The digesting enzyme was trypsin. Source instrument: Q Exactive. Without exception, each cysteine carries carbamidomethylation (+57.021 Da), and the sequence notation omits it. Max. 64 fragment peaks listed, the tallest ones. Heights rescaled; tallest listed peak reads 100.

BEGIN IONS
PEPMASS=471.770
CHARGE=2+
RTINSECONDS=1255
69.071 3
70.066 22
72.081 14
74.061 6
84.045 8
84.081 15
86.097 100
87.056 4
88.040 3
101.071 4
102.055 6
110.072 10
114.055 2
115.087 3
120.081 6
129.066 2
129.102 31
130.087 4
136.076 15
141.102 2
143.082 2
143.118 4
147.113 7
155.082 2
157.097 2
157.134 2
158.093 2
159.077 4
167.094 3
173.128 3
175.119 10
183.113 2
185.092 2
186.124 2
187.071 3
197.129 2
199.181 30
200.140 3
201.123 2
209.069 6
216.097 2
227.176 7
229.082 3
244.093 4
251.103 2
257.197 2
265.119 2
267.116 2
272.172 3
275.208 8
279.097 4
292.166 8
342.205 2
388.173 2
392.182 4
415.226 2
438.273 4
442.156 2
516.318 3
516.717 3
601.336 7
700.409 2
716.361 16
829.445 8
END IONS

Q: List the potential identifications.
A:
#1 ILDYYKK (99%)

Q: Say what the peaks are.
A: 84.081 [imm. K-NH3], 86.097 [imm. L/I], 88.040 [imm. D], 129.102 [y1-H2O], 130.087 [y1-NH3], 136.076 [imm. Y], 147.113 [y1], 199.181 [a2], 227.176 [b2], 251.103 [internal-DY-CO], 257.197 [y2-H2O], 275.208 [y2], 279.097 [internal-DY], 292.166 [internal-YK], 342.205 [b3], 392.182 [internal-LDY], 415.226 [y6 2+], 438.273 [y3], 601.336 [y4], 716.361 [y5], 829.445 [y6]

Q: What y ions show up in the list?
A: y1, y2, y3, y4, y5 and y6.

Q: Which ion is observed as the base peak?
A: m/z 86.097, ion imm. L/I, the immonium ion of leucine or isoleucine.